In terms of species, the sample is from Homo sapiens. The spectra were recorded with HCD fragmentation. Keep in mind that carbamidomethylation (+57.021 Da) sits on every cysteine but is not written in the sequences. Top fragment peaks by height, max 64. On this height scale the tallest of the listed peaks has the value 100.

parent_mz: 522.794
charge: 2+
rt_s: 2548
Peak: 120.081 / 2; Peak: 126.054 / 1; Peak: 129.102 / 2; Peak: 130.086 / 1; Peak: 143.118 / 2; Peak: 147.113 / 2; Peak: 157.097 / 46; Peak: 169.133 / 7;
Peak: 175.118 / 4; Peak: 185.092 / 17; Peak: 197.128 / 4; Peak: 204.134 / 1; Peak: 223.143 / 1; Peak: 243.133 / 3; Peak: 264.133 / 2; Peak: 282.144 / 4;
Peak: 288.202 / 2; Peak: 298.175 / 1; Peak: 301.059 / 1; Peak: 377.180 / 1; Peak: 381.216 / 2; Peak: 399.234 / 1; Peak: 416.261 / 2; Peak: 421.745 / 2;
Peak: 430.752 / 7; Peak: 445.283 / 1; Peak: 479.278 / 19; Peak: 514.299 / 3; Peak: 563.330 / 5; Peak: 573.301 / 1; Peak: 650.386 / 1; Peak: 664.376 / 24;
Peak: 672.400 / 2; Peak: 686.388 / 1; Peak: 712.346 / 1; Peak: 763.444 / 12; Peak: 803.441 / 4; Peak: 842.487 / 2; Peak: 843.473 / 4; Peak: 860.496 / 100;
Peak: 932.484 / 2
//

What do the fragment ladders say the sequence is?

The neutral mass is 1043.573 Da for the 2+ precursor at m/z 522.794.

With water plus a proton (19.018) as the starting point, the y ladder from the C-terminus reads:
y1 175.118: +156.100 = R
y2 288.202: +113.084 = L/I
y3 416.261: +128.059 = Q
y4 563.330: +147.069 = F
y5 664.376: +101.046 = T
y6 763.444: +99.068 = V
y7 860.496: +97.052 = P
From: last y ion; to: whole peptide (MH+); difference: 184.08 = a gap (could be P + S, in either order)

b ladder from the N-terminus, baseline proton = 1.007:
b2 185.092: +184.085 = a gap (could be P + S, in either order)
b3 282.144: +97.052 = P
b4 381.216: +99.072 = V

Together the steps give <gap 184.085>PVTFQLR, with each open stretch written as its mass. Each L may be isoleucine.

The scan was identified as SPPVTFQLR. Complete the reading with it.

SP accounts for the 184.085 gap (calc. 184.085).
Peptide mass: 1043.576 Da (calculated).

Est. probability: 99%
Annotation:
imm(F) 120.081
a2 157.097
int PV-CO 169.133
y1 175.118
b2 185.092
int PV 197.128
b3-H2O 264.133
b3 282.144
y2 288.202
int PVT 298.175
int TFQ 377.180
b4 381.216
y3-NH3 399.234
y3 416.261
y7-H2O 2+ 421.745
y7 2+ 430.752
y8 2+ 479.278
y4 563.330
int PVTFQ 573.301
y5 664.376
int PVTFQL 686.388
y6 763.444
y7-H2O 842.487
y7-NH3 843.473
y7 860.496